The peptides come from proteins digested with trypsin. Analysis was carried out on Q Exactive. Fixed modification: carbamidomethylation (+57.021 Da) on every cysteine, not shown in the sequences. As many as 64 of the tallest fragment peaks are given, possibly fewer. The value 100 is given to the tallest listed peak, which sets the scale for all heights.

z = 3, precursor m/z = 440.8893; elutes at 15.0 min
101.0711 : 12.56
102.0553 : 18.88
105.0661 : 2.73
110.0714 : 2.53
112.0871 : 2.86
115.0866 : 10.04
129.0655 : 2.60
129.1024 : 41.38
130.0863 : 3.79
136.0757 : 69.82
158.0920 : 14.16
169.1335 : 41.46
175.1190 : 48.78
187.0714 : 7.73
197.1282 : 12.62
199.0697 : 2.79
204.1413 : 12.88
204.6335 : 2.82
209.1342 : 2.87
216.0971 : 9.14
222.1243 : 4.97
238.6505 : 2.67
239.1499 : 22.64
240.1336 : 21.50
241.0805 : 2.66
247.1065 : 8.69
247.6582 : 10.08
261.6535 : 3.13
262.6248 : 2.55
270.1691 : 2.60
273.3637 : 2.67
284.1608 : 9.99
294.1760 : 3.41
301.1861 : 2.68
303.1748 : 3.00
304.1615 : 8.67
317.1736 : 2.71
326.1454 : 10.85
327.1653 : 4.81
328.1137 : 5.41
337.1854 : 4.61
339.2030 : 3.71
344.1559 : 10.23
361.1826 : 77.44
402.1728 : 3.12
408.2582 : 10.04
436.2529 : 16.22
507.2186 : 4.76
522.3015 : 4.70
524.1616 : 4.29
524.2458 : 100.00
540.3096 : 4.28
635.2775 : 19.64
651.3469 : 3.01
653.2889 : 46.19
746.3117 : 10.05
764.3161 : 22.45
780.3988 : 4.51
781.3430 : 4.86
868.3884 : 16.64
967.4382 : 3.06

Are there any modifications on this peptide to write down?
None.

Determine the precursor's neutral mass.
1319.646 Da, obtained as 3 × (m/z − 1.00728).

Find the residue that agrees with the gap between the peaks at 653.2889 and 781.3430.
The gap amounts to 128.0541; the matching residue is glutamine (Q) at residue mass 128.0586.

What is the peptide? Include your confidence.
QKPVSQEYGER (0.99)

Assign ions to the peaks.
101.0711 a1, 102.0553 immonium E, 112.0871 immonium R-NH3, 136.0757 immonium Y, 158.0920 y1-NH3, 169.1335 internal PV-CO, 175.1190 y1, 187.0714 internal GE, 197.1282 internal PV, 216.0971 internal SQ, 239.1499 b2-H2O, 240.1336 b2-NH3, 261.6535 b5-H2O(2+), 262.6248 y4(2+), 284.1608 internal PVS, 304.1615 y2, 337.1854 b3-NH3, 344.1559 y3-NH3, 361.1826 y3, 436.2529 b4-NH3, 507.2186 y4-NH3, 522.3015 b5-H2O, 524.2458 y4, 540.3096 b5, 635.2775 y5-H2O, 651.3469 b6-NH3, 653.2889 y5, 764.3161 y6-NH3, 780.3988 b7-NH3, 781.3430 y6, 868.3884 y7, 967.4382 y8

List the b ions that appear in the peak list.
b5.